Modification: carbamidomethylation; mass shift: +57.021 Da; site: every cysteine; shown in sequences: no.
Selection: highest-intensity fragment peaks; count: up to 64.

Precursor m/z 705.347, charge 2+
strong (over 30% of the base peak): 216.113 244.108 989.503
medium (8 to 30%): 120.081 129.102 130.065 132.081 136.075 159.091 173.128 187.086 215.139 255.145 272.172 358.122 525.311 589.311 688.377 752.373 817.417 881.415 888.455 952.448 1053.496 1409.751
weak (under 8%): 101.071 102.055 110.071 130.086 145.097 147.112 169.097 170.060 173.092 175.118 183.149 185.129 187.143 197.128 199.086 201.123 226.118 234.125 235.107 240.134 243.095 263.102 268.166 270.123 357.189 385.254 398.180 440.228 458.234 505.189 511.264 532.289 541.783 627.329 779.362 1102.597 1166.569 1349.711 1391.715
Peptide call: GWITAEYGM[+15.9949]LPR [99%]
Backbone bonds with an ion: 10 of 11
Observed mass: 1408.679 Da
Fragment annotation:
102.055: Imm-E
136.075: Imm-Y
145.097: int TA-CO
159.091: Imm-W
173.092: int TA
175.118: y1
187.143: int IT-CO
197.128: int IT-H2O
215.139: int IT
216.113: a2
244.108: b2
255.145: y2-NH3
272.172: y2
357.189: b3
385.254: y3
440.228: b4-H2O
458.234: b4
511.264: b5-H2O
525.311: y5-CH4SO
532.289: y4
589.311: y5
688.377: y6-CH4SO
752.373: y6
817.417: y7-CH4SO
881.415: y7
888.455: y8-CH4SO
952.448: y8
989.503: y9-CH4SO
1053.496: y9
1166.569: y10

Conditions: Digestion protease: trypsin. Acquired on Q Exactive. Fragment m/z values are singly charged equivalents where a charge could be assigned, and as recorded otherwise.